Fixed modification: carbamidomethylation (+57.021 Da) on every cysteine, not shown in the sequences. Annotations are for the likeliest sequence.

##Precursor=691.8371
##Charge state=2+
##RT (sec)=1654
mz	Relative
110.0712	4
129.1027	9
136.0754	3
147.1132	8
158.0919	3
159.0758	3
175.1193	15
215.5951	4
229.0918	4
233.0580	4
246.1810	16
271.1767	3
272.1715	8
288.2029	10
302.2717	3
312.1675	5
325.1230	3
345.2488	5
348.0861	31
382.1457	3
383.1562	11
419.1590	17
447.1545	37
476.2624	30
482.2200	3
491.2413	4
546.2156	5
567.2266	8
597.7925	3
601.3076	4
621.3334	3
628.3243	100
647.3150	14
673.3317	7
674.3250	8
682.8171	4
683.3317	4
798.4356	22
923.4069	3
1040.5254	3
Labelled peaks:
129.1027  y1-18
147.1132  y1
229.0918  b4
325.1230  b6-18
382.1457  b7-18
491.2413  y5
567.2266  b10-18
597.7925  y15-17^2
682.8171  precursor-18^2
683.3317  precursor-17^2
798.4356  y8
1040.5254  y12
Assignment: GGGGGGGGGAPPLAEGSK, probability 0.90
Modified residues: none; Theoretical neutral mass: 1381.6586 Da; Precursor error: +0.8 ppm; Share of listed intensity explained: 17%; Cleavages seen: 5 of 17; From protein: KRR-R motif-containing protein 1 (Esi_0021_0005, D7FR23); Residues: 332-349

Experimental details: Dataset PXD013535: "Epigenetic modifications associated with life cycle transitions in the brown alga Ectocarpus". The sample originates from Ectocarpus siliculosus. Recorded for this sample: strain: Ec32; material: histones from isolated nuclei; extract: acid-extracted histones, SDS-PAGE gel band, protease digest. Proteolytic enzyme: trypsin. Tandem mass spectra were obtained on Q Exactive HF-X by means of HCD fragmentation.